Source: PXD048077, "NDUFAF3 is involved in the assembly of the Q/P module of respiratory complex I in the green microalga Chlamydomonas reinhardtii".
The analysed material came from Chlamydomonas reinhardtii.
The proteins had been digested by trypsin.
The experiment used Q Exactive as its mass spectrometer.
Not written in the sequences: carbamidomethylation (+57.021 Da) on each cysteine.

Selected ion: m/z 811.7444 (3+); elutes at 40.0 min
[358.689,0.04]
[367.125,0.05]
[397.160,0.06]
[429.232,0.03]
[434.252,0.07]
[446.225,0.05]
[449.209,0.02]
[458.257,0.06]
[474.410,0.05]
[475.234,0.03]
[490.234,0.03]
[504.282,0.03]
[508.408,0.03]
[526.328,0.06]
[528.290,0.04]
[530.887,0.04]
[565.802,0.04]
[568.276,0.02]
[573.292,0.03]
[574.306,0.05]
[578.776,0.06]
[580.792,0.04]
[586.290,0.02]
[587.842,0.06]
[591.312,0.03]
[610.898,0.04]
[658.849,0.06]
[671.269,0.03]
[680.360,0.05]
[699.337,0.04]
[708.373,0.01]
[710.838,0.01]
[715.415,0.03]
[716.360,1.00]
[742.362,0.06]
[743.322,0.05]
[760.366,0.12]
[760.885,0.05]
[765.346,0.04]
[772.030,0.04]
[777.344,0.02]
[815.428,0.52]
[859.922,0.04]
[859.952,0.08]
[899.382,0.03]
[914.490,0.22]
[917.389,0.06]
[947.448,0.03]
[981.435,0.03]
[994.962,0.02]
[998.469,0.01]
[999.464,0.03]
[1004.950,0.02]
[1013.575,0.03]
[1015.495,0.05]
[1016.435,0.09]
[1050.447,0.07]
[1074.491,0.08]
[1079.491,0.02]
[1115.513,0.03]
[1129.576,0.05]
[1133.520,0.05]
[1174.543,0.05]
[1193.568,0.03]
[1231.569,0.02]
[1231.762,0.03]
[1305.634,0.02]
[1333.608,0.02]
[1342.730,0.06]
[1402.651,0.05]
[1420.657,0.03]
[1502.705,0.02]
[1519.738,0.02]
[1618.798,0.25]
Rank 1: VASFVSSGPDGSTLDVVVPADANTK (prob. 0.90)
Modifications: none
Molecular formula: C105H169N27O39
Calculated mass: 2432.2071 Da
Share of listed intensity explained: 50%
Protein: Uncharacterized protein (CHLRE_09g415550v5, A8J4Z4)
Location: 392-416
Neutral mass: 2432.211 Da
Residues the ladder does not order: V1-V5, S7-D10, G11-S12, T13-L14, P19-K25
Ion assignments:
mz,ion
358.69,y7^2
429.23,TLDV internal
504.28,b5
591.31,b6
699.34,y7-NH3
716.36,y7
815.43,y8
914.49,y9
947.45,b10
1013.58,y10
1174.54,b13-H2O
1305.63,b14
1342.73,y13
1402.65,b15-H2O
1420.66,b15
1519.74,b16
1618.80,b17